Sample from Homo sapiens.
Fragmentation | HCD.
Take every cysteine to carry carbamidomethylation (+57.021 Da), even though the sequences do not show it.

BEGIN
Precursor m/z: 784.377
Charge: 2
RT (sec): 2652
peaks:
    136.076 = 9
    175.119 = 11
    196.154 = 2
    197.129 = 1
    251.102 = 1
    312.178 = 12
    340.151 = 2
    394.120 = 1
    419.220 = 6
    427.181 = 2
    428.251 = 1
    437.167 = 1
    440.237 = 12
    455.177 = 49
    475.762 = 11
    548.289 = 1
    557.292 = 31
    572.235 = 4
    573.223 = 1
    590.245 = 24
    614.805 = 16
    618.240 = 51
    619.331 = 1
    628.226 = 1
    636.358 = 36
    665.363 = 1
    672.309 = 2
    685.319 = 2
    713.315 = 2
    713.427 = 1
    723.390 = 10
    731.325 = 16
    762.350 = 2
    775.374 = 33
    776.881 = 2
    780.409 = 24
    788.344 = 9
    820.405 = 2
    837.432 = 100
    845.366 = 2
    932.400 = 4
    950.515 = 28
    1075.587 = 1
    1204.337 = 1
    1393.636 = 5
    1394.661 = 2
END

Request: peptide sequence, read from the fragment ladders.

Precursor m/z 784.377 at 2+ works out to 1566.739 Da neutral mass.

The y series is read from the C-terminus and starts from water plus a proton (19.018):
y1 175.119: +156.101 = R
y2 312.178: +137.059 = H
y3 440.237: +128.059 = Q
y5 636.358: +196.121 = a gap that could be P + V
y6 723.390: +87.032 = S
y7 780.409: +57.019 = G
y8 837.432: +57.023 = G
y9 950.515: +113.083 = L/I
Last y ion to MH+: 617.23 = a gap of unknown composition

b ladder as read from the N-terminus, with a proton (1.007) as the base:
b 340.151: +339.144 = a gap of unknown composition
b 455.177: +115.026 = D
b 618.240: +163.063 = Y
b 731.325: +113.085 = L/I
b 788.344: +57.019 = G
b 845.366: +57.022 = G
b 932.400: +87.034 = S
b 1393.636: +461.236 = a gap of unknown composition
Taking water and the last b ion from MH+ leaves 156.10 = R

Result: {339.144}DYLGGS{196.121}QHR, incomplete where a mass is shown. Mass does not tell L from I, so L stands for either.

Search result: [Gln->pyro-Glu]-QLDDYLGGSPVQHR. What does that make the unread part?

Gap 339.144 -> [Gln->pyro-Glu]-QLD (339.143)
Gap 196.121 -> PV (196.121)
Peptide mass: 1566.743 Da (calculated).

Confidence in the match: high
Fragment annotation: Y immonium at 136.076; y1 at 175.119; a2 at 197.129; y2 at 312.178; b3 at 340.151; y8++ at 419.220; a4 at 427.181; b4-H2O at 437.167; y3 at 440.237; b4 at 455.177; y9++ at 475.762; y10-H2O++ at 548.289; y10++ at 557.292; a5 at 590.245; y11++ at 614.805; b5 at 618.240; y5-NH3 at 619.331; y5 at 636.358; b6-H2O at 713.315; y6 at 723.390; b6 at 731.325; prec-H2O++ at 775.374; y7 at 780.409; b7 at 788.344; y8-NH3 at 820.405; y8 at 837.432; b8 at 845.366; b9 at 932.400; y9 at 950.515; b13 at 1393.636